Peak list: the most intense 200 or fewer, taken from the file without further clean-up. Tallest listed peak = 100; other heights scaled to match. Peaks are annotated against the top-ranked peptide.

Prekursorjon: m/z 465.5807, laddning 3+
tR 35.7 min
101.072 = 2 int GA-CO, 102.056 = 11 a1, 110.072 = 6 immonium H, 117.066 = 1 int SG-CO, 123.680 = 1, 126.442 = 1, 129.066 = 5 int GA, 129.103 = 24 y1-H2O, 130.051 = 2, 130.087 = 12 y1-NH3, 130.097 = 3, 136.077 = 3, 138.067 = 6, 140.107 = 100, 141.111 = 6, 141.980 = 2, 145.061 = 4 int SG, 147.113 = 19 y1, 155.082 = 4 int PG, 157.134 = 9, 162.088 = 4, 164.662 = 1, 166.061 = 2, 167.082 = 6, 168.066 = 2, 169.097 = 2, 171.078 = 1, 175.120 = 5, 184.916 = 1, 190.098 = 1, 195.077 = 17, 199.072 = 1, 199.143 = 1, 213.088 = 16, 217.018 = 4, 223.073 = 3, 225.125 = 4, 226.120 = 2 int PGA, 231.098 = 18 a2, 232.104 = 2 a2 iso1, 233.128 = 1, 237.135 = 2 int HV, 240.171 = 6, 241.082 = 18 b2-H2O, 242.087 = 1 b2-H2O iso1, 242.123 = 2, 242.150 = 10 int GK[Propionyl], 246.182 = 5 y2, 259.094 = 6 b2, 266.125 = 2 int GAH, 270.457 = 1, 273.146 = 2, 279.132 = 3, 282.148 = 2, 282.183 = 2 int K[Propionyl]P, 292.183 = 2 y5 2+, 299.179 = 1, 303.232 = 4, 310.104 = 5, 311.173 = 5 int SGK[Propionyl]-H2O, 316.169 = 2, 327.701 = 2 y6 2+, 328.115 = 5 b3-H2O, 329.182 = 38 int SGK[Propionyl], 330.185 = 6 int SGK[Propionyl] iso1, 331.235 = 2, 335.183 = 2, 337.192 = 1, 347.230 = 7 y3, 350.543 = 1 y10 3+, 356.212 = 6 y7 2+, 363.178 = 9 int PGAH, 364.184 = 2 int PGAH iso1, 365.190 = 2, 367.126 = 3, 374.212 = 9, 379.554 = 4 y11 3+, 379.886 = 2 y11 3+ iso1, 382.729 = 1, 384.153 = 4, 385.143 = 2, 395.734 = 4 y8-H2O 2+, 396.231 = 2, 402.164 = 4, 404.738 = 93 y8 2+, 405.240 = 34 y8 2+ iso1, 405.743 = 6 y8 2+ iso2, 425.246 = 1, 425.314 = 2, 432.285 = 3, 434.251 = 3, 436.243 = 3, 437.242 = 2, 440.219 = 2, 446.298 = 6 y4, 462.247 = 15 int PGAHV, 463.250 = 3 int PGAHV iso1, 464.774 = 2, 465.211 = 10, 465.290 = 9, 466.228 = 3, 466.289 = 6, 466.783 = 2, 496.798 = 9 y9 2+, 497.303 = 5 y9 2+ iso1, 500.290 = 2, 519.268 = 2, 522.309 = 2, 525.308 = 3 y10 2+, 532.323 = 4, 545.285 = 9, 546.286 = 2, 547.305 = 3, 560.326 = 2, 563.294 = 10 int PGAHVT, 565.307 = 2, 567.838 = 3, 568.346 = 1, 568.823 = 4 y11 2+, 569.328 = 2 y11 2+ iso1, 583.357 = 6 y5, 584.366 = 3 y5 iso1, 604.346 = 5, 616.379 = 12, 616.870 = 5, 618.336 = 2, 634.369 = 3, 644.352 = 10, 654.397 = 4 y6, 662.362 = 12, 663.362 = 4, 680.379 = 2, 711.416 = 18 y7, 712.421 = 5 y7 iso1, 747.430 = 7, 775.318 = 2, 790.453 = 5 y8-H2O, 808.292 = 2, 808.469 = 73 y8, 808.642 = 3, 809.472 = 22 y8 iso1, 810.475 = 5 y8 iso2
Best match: EESGK[Propionyl]PGAHVTVK - good
PTMs: propionylation on K5 | Elemental formula: C60H99N17O21 | Monoisotopic mass: 1393.7201 Da | Mass error: +0.1 ppm | Bond coverage: 11 of 12 | Protein: Heterogeneous nuclear ribonucleoproteins A2/B1 (HNRNPA2B1, P22626) | Position in protein: 100-112 | Measured neutral mass: 1393.720 Da | Order not fixed by the main ion series: none

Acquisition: This sample is of Homo sapiens origin. The sample: strain: U2OS; material: cells (histone gel bands from total extract). The proteins had been digested by trypsin. Instrument: Q Exactive HF; fragmentation: HCD.